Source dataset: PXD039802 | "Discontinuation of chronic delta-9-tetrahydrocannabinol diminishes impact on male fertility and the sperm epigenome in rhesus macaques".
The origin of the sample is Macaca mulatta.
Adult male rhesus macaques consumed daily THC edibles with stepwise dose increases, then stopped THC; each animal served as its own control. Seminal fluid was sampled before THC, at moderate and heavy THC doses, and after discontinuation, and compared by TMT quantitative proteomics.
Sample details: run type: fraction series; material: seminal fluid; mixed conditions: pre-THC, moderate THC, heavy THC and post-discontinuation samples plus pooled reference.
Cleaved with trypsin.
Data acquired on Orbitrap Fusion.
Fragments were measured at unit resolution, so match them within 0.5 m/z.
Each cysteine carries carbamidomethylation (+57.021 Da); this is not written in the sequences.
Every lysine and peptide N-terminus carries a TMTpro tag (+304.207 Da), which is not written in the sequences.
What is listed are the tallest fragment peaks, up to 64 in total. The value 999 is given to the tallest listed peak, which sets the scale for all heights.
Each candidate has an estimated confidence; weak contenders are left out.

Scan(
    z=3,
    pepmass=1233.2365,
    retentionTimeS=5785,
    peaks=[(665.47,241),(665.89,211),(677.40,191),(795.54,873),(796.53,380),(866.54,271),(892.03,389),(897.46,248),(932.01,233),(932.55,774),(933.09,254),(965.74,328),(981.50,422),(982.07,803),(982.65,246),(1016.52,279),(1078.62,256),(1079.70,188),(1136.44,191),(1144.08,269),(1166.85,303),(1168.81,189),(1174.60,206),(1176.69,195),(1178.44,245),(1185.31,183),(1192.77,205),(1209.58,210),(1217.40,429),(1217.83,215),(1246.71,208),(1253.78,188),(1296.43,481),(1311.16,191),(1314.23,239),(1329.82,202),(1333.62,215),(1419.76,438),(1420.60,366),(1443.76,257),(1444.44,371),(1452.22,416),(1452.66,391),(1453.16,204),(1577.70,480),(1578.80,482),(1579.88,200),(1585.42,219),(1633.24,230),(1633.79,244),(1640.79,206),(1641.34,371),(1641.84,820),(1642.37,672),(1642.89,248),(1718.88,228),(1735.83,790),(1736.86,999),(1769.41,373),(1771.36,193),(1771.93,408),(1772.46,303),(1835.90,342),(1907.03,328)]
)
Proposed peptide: IYVDAVINHMCGNAVSAGTSSTCGSYFN(+0.98)PGSR (prob. 0.55); or IYVDAVINHMCGN(+0.98)AVSAGTSSTCGSYFNPGSR (prob. 0.15)
These differ only in where the modification sits.
Assignments for the first candidate: 665.47 = b9++ | 795.54 = b4 | 796.53 = b4 isotope | 866.54 = b5 | 932.01 = b14++ | 965.74 = b6 | 1078.62 = b7 | 1079.70 = b7 isotope | 1185.31 = y23++ | 1192.77 = b8 | 1217.83 = b21-H2O++ | 1246.71 = y11 | 1253.78 = y24++ | 1329.82 = b9 | 1333.62 = y12 | 1452.22 = y28++ | 1578.80 = y15 | 1579.88 = y15 isotope | 1640.79 = y31++ | 1641.84 = b28++ | 1718.88 = b30++ | 1736.86 = y17 | 1835.90 = y18 | 1907.03 = y19